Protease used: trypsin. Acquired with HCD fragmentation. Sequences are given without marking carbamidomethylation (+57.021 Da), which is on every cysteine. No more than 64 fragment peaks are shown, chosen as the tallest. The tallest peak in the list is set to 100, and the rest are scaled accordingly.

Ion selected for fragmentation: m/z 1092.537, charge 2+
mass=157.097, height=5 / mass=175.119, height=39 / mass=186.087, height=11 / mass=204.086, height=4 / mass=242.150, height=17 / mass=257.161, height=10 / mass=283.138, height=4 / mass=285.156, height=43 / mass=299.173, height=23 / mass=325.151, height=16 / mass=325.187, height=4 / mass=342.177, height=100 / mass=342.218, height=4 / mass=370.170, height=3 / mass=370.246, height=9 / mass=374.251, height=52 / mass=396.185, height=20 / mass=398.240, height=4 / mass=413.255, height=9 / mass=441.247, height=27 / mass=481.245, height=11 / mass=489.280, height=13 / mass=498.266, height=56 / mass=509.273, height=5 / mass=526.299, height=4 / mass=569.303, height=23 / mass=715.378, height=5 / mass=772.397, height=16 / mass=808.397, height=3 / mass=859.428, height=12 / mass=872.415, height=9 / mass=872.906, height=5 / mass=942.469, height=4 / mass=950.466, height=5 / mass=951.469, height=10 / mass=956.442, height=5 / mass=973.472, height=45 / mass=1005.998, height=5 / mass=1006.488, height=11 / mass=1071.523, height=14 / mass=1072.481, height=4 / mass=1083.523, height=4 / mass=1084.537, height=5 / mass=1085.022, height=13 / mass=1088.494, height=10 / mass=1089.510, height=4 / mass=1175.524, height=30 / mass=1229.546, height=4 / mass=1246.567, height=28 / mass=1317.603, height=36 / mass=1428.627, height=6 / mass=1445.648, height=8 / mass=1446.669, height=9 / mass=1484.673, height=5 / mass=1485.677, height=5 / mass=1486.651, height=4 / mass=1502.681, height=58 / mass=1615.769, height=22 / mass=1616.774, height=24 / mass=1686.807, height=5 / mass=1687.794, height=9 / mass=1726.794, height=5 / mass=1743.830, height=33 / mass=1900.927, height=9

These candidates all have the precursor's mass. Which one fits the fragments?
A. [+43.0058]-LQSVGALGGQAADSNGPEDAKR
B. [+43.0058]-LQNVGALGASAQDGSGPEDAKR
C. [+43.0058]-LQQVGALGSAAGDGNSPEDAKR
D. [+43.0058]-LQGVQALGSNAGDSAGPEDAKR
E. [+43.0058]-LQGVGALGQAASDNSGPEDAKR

E, sequence [+43.0058]-LQGVGALGQAASDNSGPEDAKR. Totals of matched b and y ions: 10 for A, 13 for B, 12 for C, 15 for D and 25 for E.

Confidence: 99%
Explained peaks:
* 157.097 = b1
* 175.119 = y1
* 186.087 = int. QG
* 242.150 = int. GAL
* 257.161 = a2
* 285.156 = b2
* 299.173 = int. LGQ
* 325.151 = b3-NH3
* 342.177 = b3
* 374.251 = y3
* 441.247 = b4
* 481.245 = b5-NH3
* 489.280 = y4
* 498.266 = b5
* 569.303 = b6
* 715.378 = y6
* 772.397 = y7
* 808.397 = y16++
* 859.428 = y8
* 872.415 = y18++
* 950.466 = y20++
* 956.442 = y9-NH3
* 973.472 = y9
* 1083.523 = prec-H2O++
* 1088.494 = y10
* 1175.524 = y11
* 1229.546 = y12-NH3
* 1246.567 = y12
* 1317.603 = y13
* 1428.627 = y14-NH3
* 1445.648 = y14
* 1484.673 = y15-H2O
* 1485.677 = y15-NH3
* 1502.681 = y15
* 1615.769 = y16
* 1616.774 = y16 13C
* 1686.807 = y17
* 1726.794 = y18-NH3
* 1743.830 = y18